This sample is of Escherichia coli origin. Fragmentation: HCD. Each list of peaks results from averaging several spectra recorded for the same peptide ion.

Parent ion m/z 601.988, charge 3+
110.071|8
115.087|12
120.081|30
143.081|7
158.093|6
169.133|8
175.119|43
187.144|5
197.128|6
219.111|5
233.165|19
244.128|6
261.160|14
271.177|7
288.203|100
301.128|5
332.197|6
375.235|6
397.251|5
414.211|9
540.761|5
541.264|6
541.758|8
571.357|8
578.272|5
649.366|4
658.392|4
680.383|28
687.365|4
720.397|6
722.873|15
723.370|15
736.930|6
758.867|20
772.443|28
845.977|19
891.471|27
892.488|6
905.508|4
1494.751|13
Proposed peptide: AATILAEQLE[+43.9898]AFVDLR
Chance of being right: 45%
Not ruled out: AATILAE[+43.9898]QLEAFVDLR (confidence 45%)
Source protein: DNA-directed RNA polymerase subunit alpha (rpoA, P0A7Z4) | Residues: 220-235 | Species: Escherichia coli
Annotation (best match): 115.087 is a2, 120.081 is F immonium, 143.081 is b2, 158.093 is y1-NH3, 175.119 is y1, 219.111 is int(AF), 244.128 is b3, 271.177 is y2-NH3, 288.203 is y2, 649.366 is y5, 720.397 is y6